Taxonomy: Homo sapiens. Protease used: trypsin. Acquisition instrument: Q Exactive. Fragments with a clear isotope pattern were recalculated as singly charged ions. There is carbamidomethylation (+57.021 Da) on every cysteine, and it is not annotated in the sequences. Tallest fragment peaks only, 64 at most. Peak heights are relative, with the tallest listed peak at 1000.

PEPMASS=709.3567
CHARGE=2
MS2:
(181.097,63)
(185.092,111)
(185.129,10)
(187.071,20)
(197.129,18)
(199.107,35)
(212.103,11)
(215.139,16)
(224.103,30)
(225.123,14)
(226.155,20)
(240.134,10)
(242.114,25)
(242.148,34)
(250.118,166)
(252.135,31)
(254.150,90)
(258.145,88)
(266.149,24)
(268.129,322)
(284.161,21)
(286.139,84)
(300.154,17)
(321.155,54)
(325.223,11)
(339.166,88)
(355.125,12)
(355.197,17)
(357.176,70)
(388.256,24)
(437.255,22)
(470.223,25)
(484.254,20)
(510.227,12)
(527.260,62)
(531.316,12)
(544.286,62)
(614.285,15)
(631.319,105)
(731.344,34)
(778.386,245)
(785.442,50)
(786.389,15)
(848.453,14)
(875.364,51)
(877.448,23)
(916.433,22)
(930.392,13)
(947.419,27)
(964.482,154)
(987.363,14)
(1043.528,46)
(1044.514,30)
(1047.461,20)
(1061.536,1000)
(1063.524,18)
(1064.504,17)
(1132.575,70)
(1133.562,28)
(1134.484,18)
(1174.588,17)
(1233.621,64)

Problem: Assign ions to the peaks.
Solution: 544.29 y5, 631.32 y6, 778.39 y7, 877.45 y8, 964.48 y9, 1061.54 y10, 1132.58 y11, 1233.62 y12, 185.09 b2, 286.14 b3, 357.18 b4, 527.26 y5-NH3, 614.29 y6-NH3, 1043.53 y10-H2O, 1044.51 y10-NH3, 268.13 b3-H2O, 339.17 b4-H2O, 258.15 a3, 181.10 internal PT-H2O, 199.11 internal PT, 266.15 internal PSV-H2O, 284.16 internal PSV, 355.20 internal APSV

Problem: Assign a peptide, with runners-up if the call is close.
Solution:
1) SPTAPSVFSPTGNR, high

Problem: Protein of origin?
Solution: Negative elongation factor A (NELFA, Q9H3P2), residues 225 to 238.